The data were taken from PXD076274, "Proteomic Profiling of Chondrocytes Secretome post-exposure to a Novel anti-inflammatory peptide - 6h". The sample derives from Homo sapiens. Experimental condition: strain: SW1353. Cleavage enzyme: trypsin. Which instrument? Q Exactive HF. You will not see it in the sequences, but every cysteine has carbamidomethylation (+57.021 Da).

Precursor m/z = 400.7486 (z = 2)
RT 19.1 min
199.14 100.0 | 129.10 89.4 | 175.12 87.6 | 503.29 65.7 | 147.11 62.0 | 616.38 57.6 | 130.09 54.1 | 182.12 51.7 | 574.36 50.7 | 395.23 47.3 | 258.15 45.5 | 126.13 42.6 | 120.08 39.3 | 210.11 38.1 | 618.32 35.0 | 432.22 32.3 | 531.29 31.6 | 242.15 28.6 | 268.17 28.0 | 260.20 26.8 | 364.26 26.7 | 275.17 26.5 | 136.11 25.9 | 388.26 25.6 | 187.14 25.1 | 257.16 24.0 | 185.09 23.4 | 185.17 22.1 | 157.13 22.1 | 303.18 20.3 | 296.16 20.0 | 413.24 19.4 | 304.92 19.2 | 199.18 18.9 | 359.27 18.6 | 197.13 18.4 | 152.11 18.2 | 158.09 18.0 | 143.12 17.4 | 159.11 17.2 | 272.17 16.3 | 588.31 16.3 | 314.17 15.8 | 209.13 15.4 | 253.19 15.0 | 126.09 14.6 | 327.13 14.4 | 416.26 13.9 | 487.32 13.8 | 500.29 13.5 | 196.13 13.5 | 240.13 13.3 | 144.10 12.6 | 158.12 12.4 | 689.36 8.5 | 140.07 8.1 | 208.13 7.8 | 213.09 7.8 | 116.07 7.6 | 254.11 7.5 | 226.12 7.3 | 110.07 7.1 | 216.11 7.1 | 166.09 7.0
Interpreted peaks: 129.10: y1-H2O, 130.09: y1-NH3, 147.11: y1, 157.13: a2, 257.16: y2-H2O, 258.15: y2-NH3, 275.17: y2, 296.16: b3-H2O, 314.17: b3, 388.26: y3, 395.23: b4-H2O, 413.24: b4, 487.32: y4
Hits:
1. LAEVIQK (98%)
Formula: C36H65N9O11
Calculated mass: 799.4804 Da
Error: +2.9 ppm
Explained intensity: 27%
Cleavages seen: 4 of 6
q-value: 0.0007
Protein match: Aldehyde dehydrogenase family 16 member A1 (ALDH16A1, Q8IZ83)
Position in protein: 108-114
Taxon: Homo sapiens
Precursor neutral mass: 799.483 Da
Residues the ladder does not order: L1-E3